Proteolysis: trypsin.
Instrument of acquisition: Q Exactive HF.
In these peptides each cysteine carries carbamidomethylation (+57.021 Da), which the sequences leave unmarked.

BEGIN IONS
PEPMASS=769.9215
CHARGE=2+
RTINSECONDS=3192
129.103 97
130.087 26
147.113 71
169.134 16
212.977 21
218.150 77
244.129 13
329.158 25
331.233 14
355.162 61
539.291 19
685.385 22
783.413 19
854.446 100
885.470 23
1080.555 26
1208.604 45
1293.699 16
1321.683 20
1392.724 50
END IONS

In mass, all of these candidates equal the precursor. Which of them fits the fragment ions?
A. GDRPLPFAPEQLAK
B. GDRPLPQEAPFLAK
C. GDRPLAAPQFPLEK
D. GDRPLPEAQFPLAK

A, GDRPLPFAPEQLAK. Matched b and y ions: 12 for A, 8 for B, 4 for C and 8 for D.

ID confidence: firm
Assigned peaks: 129.103 y(1)-H2O | 130.087 y(1)-NH3 | 147.113 y(1) | 218.150 y(2) | 329.158 b(3) | 331.233 y(3) | 355.162 int. PEQ | 539.291 b(5) | 685.385 y(6) | 783.413 b(7) | 854.446 b(8) | 885.470 y(8)-H2O | 1080.555 b(10) | 1208.604 b(11) | 1293.699 a(12) | 1321.683 b(12) | 1392.724 b(13)